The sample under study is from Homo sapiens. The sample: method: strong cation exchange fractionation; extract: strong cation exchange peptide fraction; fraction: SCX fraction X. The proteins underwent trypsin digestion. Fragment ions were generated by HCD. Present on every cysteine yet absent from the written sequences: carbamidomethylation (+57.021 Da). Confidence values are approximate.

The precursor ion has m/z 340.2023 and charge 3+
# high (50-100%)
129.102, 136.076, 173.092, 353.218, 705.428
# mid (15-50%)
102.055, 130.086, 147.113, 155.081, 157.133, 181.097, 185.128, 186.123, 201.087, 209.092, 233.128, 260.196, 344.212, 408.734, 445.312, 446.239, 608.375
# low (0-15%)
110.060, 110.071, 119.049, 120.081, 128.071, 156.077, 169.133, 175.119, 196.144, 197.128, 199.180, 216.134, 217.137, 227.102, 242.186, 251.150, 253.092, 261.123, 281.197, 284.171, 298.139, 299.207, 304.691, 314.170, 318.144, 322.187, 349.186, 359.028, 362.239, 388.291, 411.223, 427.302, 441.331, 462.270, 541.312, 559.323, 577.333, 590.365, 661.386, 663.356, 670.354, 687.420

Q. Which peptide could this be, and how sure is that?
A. LAEPYGKIK - confident, 99%

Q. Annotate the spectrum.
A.
| m/z | ion |
|---|---|
| 102.06 | immonium E |
| 129.10 | y1-H2O |
| 130.09 | y1-NH3 |
| 136.08 | immonium Y |
| 147.11 | y1 |
| 157.13 | a2 |
| 173.09 | internal AE-CO |
| 185.13 | b2 |
| 186.12 | internal GK |
| 201.09 | internal AE |
| 209.09 | internal EP-H2O |
| 227.10 | internal EP |
| 233.13 | internal PY-CO |
| 242.19 | y2-H2O |
| 260.20 | y2 |
| 261.12 | internal PY |
| 298.14 | internal AEP |
| 299.21 | internal GKI |
| 304.69 | y5²⁺ |
| 314.17 | b3 |
| 318.14 | internal PYG |
| 349.19 | internal YGK |
| 353.22 | y6²⁺ |
| 388.29 | y3 |
| 408.73 | y7-H2O²⁺ |
| 411.22 | b4 |
| 427.30 | y4-H2O |
| 445.31 | y4 |
| 446.24 | internal PYGK |
| 462.27 | internal YGKI |
| 559.32 | internal PYGKI |
| 608.38 | y5 |
| 705.43 | y6 |

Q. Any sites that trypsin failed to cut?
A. The number of missed sites is 1: after K7.